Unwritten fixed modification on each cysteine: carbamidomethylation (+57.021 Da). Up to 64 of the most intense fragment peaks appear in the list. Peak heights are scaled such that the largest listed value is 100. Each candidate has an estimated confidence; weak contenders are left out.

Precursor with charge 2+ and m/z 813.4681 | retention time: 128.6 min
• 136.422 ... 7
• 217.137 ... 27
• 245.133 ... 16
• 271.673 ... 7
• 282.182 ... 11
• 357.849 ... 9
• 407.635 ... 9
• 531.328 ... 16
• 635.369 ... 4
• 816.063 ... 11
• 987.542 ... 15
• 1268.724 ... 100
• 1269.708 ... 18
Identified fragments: 217.137 = a2+, 245.133 = b2+, 282.182 = int. IPA, 531.328 = y5+, 987.542 = y9+, 1268.724 = y12+
Peptide: MIIPALDLIDGTVVR (prob. 0.90)
Mass error: -0.3 ppm
Matched intensity: 74%
Cleavages seen: 4 of 14
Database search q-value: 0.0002
Observed mass: 1624.922 Da
Order not shown by the fragments: M1-I2, P4-L6, D7-D10, G11-R15

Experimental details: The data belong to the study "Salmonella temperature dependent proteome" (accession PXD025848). Source species: Salmonella enterica subsp. enterica serovar Typhimurium str. 14028S. Sample details: strain: 14028s (NCTC 12023); genotype: wild type; material: whole cell lysate; treatment: growth temperature 20 °C; medium: LB medium. Proteolytic enzyme: trypsin. Tandem mass spectra were obtained on Q Exactive.